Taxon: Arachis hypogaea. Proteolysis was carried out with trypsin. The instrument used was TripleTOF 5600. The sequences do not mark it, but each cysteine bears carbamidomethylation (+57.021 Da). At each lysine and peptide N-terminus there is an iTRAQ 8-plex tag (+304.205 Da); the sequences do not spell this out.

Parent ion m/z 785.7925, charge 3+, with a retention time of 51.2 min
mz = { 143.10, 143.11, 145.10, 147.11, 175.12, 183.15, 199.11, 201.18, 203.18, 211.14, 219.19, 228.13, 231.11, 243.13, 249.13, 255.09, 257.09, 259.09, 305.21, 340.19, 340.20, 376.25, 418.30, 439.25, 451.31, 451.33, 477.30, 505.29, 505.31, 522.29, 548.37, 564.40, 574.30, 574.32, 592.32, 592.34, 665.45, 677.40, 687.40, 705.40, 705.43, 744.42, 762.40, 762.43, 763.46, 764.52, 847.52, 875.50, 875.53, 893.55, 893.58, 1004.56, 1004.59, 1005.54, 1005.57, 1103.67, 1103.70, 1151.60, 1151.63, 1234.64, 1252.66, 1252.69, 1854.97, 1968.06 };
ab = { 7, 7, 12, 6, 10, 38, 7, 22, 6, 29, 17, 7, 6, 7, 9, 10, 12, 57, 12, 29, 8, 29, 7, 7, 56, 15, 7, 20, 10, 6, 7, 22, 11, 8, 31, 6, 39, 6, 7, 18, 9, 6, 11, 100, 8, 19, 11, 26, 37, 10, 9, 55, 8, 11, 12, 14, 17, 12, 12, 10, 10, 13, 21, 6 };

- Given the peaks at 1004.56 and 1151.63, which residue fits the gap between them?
  With a residue mass of 147.07, phenylalanine (F) matches the gap of 147.07.

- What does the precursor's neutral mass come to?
  2354.356 Da, the result of (m/z minus 1.00728) times 3.

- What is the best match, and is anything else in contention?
    AESLGIEFTPLEVTLK: high

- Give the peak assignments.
  int. PL-CO = 183.15 | int. PL = 211.14 | int. IE = 243.13 | whole tag = 305.21 | int. PLE = 340.19 | b1 = 376.25 | int. PLEV = 439.25 | y1 = 451.31 | a2 = 477.30 | b2 = 505.29 | y2 = 564.40 | b3-H2O = 574.32 | b3 = 592.32 | y3 = 665.45 | b4-H2O = 687.40 | b4 = 705.40 | b5-H2O = 744.42 | b5 = 762.43 | y4 = 764.52 | a6 = 847.52 | b6 = 875.50 | y5 = 893.55 | b7 = 1004.56 | y7 = 1103.70 | b8 = 1151.63 | b9-H2O = 1234.64 | b9 = 1252.69

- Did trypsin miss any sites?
  The peptide contains none.

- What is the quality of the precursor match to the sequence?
  Since the calculated m/z is 785.7926, the error works out to -0.1 ppm.